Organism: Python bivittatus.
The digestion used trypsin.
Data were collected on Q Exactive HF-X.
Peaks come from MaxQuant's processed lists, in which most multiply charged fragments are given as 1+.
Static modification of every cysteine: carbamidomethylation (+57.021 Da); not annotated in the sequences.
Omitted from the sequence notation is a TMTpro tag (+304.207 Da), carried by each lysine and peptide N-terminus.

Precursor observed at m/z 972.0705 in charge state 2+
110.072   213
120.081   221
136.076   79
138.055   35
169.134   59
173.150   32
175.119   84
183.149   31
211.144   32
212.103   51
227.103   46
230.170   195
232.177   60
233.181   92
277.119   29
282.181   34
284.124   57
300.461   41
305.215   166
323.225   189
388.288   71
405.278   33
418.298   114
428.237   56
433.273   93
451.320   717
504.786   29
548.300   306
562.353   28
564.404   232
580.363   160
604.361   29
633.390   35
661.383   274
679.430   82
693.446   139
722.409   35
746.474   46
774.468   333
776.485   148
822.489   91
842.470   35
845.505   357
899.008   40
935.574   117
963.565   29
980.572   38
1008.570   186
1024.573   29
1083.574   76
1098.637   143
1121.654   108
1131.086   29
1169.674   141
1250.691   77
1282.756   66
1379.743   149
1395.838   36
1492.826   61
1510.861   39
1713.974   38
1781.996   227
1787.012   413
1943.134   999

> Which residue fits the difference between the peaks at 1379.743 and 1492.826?
Taking the difference yields 113.083, in agreement with leucine or isoleucine (L/I), residue mass 113.084.

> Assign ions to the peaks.
1943.13  parent+
451.32  y1+
845.51  b5+
774.47  b4+
548.30  b2+
661.38  b3+
564.40  y2+
1008.57  b6+
305.22  tag ion
1379.74  b9+
1098.64  y6+
1169.67  y7+
693.45  y3+
935.57  y5+
1121.65  b7+
433.27  b1+
822.49  y4+
136.08  Imm-Y
1250.69  b8+
1282.76  y8+
1492.83  b10+
746.47  a4+
1510.86  y10+
980.57  a6+
1395.84  y9+
633.39  a3+
405.28  a1+
963.57  parent-NH3++

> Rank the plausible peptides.
QDLLAYLEQ[Deamidated]IK - 0.99

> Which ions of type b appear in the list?
b1, b2, b3, b4, b5, b6, b7, b8, b9 and b10.

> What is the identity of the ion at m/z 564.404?
m/z 564.404 is labelled y2+, which refers to the last 2 residues (IK), charge 1+.

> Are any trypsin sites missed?
Zero missed sites.

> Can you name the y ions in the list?
y1, y2, y3, y4, y5, y6, y7, y8, y9 and y10.